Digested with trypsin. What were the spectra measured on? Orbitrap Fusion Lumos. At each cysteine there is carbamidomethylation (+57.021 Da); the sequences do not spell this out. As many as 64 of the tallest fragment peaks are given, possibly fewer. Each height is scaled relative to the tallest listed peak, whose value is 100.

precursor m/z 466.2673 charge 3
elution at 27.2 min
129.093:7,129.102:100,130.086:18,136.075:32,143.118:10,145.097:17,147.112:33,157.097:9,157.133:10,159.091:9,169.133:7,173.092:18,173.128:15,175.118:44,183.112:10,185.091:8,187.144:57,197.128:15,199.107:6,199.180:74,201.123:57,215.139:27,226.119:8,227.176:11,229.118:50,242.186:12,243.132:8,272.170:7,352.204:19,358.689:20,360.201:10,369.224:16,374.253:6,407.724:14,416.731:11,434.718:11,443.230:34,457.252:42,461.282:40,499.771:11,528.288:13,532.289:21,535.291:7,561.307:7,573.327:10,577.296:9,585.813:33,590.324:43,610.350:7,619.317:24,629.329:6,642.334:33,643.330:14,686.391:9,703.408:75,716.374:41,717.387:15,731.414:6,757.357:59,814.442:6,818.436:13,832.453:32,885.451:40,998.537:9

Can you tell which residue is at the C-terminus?
That is arginine (R).

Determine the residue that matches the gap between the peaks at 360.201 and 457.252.
The residue matching the gap of 97.051 is proline (P), residue mass 97.053.

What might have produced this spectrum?
LITAIKDNAPGQR
Certainty: high

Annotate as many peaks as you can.
175.118 = y1, 360.201 = y3, 457.252 = y4, 528.288 = y5, 642.334 = y6, 757.357 = y7, 885.451 = y8, 443.230 = y8^2, 998.537 = y9, 499.771 = y9^2, 535.291 = y10^2, 585.813 = y11^2, 227.176 = b2, 434.718 = y8-NH3^2, 577.296 = y11-NH3^2, 199.180 = a2, 226.119 = internal APG

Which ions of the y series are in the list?
y1, y3, y4, y5, y6, y7, y8, y9, y10 and y11.